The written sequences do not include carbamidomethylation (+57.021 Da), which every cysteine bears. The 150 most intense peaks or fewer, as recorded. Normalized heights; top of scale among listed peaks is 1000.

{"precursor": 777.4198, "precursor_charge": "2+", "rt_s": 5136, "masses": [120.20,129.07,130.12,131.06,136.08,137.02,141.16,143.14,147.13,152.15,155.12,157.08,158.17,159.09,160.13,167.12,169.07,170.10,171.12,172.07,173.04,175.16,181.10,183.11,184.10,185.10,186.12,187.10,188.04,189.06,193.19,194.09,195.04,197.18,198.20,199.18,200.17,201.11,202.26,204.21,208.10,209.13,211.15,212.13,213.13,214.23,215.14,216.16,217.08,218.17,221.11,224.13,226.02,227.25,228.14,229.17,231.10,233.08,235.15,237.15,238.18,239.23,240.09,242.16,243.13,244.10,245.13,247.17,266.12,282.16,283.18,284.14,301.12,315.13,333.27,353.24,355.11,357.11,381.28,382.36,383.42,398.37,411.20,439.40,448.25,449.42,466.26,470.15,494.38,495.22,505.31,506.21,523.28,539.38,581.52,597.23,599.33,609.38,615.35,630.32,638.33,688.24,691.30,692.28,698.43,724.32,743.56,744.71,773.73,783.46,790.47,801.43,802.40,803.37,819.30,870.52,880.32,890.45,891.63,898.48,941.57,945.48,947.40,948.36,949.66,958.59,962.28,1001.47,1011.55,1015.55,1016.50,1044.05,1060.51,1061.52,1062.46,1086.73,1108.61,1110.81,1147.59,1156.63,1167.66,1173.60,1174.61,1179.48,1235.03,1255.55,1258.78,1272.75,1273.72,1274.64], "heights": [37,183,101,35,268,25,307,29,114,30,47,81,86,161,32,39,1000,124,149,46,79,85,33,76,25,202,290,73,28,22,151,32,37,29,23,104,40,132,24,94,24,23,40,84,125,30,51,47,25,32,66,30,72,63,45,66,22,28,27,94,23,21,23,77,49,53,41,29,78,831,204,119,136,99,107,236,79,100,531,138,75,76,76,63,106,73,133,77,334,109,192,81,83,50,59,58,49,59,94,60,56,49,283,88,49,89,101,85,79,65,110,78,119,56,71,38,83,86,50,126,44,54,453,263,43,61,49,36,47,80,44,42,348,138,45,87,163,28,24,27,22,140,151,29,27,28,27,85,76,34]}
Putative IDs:
- PAIVLIGAQWGDEGK (near certain, 99%)
Molecular formula: C71H112N18O21 | Calculated mass: 1552.8249 Da | Mass error: +0.1 ppm | Intensity explained: 49% | Bonds covered: 13 of 14 | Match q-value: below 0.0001 | Measured neutral mass: 1552.825 Da | Order not shown by the fragments: P1-A2
Annotation:
169.07,b2
282.16,b3
381.28,b4
947.40,y9
1060.51,y10
494.38,b5
141.16,a2
186.12,y2-H2O
691.30,y6
948.36,y9 isotope
353.24,a4
505.31,y5
129.07,y1-H2O
159.09,imm. W
1173.60,y11
382.36,b4 isotope
1061.52,y10 isotope
466.26,a5
147.13,y1
495.22,b5 isotope
333.27,y3
448.25,y4
315.13,y3-H2O
204.21,y2
692.28,y6 isotope
890.45,y8
1272.75,y12
506.21,y5 isotope
801.43,y7-H2O
1273.72,y12 isotope
819.30,y7
891.63,y8 isotope

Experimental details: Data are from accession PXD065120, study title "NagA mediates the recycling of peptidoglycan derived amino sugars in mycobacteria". Sample organism: Mycolicibacterium smegmatis. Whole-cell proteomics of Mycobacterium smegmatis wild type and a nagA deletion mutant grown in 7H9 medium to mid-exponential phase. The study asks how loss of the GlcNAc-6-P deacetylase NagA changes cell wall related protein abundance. Sample details: material: whole cells; medium: Middlebrook 7H9; time: mid-exponential phase (OD600 0.8); genotype: wild type. The digesting enzyme was trypsin. The spectra were recorded on Orbitrap Fusion. Fragments were measured at unit resolution, so match them within 0.5 m/z.